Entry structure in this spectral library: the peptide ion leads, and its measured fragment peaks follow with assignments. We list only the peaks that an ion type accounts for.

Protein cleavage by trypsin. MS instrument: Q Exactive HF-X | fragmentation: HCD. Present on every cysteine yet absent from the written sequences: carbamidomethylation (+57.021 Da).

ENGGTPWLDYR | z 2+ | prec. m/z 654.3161
* 226.085; 18 (b2-18)
* 338.187; 71 (y2)
* 425.222; 23 (y6^2+)
* 441.176; 12 (b5-18)
* 453.214; 14 (y3)
* 566.303; 15 (y4)
* 752.380; 13 (y5)
* 849.437; 100 (y6)
* 1064.530; 19 (y9)
Estimated probability: 99%

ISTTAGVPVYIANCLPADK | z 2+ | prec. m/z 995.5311
* 147.115; 5 (y1)
* 228.137; 6 (internal AGV)
* 284.164; 5 (b3-18)
* 329.188; 7 (internal TAGV)
* 361.175; 5 (internal STTA)
* 385.214; 6 (b4-18)
* 412.225; 6 (y4-18)
* 430.236; 26 (y4)
* 513.276; 6 (b6-18)
* 531.284; 5 (b6)
* 543.322; 5 (y5)
* 602.361; 6 (a7)
* 612.344; 10 (b7-18)
* 630.356; 9 (b7)
* 680.861; 6 (y12^2+)
* 817.394; 6 (y7)
* 818.397; 6 (y7 13C)
* 888.439; 12 (y8)
* 1001.519; 6 (y9)
* 1164.584; 8 (y10)
* 1360.712; 100 (y12)
* 1516.802; 10 (y14)
Estimated probability: 99%

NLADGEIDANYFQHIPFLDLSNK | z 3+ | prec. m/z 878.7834
* 129.104; 7 (y1-18)
* 147.115; 7 (y1)
* 183.116; 16 (internal LS-18)
* 187.074; 6 (internal AD)
* 200.142; 100 (a2)
* 201.126; 6 (internal LS)
* 211.111; 6 (b2-17)
* 228.138; 65 (b2)
* 261.160; 7 (y2)
* 282.148; 8 (b3-17)
* 299.176; 20 (b3)
* 302.103; 6 (internal DGE)
* 348.193; 8 (y3)
* 414.203; 6 (b4)
* 461.277; 12 (y4)
* 576.309; 11 (y5)
* 903.982; 8 (y15^2+)
* 933.517; 54 (y8)
* 961.486; 15 (y16^2+)
* 1018.034; 13 (y17^2+)
* 1046.604; 8 (y9)
* 1111.074; 13 (y19^2+)
* 1168.580; 22 (y20^2+)
* 1183.657; 6 (y10)
* 1204.107; 20 (y21^2+)
Estimated probability: 99%

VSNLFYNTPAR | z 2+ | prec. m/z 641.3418
* 120.083; 16 (Imm-F)
* 159.115; 15 (a2)
* 175.121; 10 (y1)
* 187.110; 17 (b2)
* 200.143; 19 (internal NL-28)
* 202.085; 13 (internal SN)
* 228.138; 10 (internal NL)
* 283.144; 19 (b3-18)
* 301.155; 40 (b3)
* 315.171; 16 (internal SNL)
* 343.213; 17 (y3)
* 386.246; 12 (a4)
* 414.241; 13 (b4)
* 444.266; 12 (y4)
* 558.306; 32 (y5)
* 721.373; 81 (y6)
* 868.443; 100 (y7)
* 981.530; 19 (y8)
* 1095.570; 13 (y9)
* 1182.607; 11 (y10)
Estimated probability: 99%

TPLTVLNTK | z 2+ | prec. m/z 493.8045
* 129.104; 95 (y1-18)
* 130.088; 33 (y1-17)
* 147.115; 100 (y1)
* 171.115; 39 (a2)
* 183.152; 39 (internal PL-28)
* 199.110; 27 (b2)
* 201.126; 21 (internal TV)
* 211.147; 21 (internal PL)
* 230.153; 22 (y2-18)
* 248.164; 86 (y2)
* 312.196; 15 (b3)
* 362.208; 17 (y3)
* 434.275; 19 (y8-18^2+)
* 443.280; 42 (y8^2+)
* 475.290; 32 (y4)
* 574.363; 23 (y5)
* 675.413; 65 (y6)
* 788.498; 36 (y7)
Estimated probability: 99%